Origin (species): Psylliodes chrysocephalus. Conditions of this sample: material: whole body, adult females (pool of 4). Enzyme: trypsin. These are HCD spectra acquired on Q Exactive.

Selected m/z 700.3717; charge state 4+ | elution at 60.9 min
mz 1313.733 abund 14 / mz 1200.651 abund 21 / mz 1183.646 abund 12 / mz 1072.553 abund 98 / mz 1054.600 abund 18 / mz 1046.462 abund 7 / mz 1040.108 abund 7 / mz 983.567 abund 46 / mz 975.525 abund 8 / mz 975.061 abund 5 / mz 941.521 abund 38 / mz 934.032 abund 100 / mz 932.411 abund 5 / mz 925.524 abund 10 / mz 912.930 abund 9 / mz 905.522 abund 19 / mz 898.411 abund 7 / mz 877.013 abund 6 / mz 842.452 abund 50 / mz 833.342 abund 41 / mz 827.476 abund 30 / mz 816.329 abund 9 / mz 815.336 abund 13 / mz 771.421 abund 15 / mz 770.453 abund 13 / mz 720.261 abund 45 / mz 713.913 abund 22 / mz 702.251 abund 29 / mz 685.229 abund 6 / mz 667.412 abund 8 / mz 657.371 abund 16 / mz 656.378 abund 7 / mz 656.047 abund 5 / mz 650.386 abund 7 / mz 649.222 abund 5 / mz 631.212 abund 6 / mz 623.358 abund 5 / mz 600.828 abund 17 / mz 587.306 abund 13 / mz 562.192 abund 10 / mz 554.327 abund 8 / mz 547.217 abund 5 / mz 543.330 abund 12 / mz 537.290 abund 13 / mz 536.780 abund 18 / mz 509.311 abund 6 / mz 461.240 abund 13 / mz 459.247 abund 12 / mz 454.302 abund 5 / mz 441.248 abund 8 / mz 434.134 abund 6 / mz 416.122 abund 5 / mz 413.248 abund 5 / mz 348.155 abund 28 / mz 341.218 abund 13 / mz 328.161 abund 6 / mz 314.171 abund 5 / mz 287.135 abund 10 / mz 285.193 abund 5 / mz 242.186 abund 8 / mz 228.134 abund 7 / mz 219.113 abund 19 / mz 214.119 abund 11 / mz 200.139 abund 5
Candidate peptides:
1) TGQC(+57.02)DSAIVGGVNLLLKPTSSLQFHR (confidence 0.99)
Modified residues: carbamidomethylation on C4
Elemental formula: C121H200N36O38S
Calculated mass: 2797.4545 Da
Cleavages seen: 16 of 25
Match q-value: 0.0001
Protein: Fatty acid synthase (PSYICH_LOCUS15116, A0A9P0DBQ1)
Taxon: Psylliodes chrysocephalus
Precursor neutral mass: 2797.458 Da
Residues whose order the peaks leave open: T1-Q3, C4-D5, P18-L22, F24-R26
Peak assignments: 200.139 int NL-CO | 214.119 int VN | 228.134 int NL | 242.186 int LK | 287.135 b3 | 328.161 int GGVN | 341.218 int NLL | 434.134 int C(+57.02)DSA | 454.302 int NLLL | 459.247 y3 | 536.780 y9++ | 562.192 b5 | 587.306 y4 | 600.828 y10++ | 631.212 b6-H2O | 649.222 b6 | 656.047 y18+++ | 656.378 y18+++ 13C | 657.371 y11++ | 702.251 b7-H2O | 713.913 y12++ | 720.261 b7 | 770.453 y13++ | 815.336 b8-H2O | 827.476 y14++ | 833.342 b8 | 877.013 y15++ | 905.522 y16++ | 925.524 y17-NH3++ | 932.411 b9 | 934.032 y17++ | 975.061 y18-NH3++ | 983.567 y18++ | 1040.108 y19++ | 1046.462 b11 | 1072.553 y9 | 1200.651 y10 | 1313.733 y11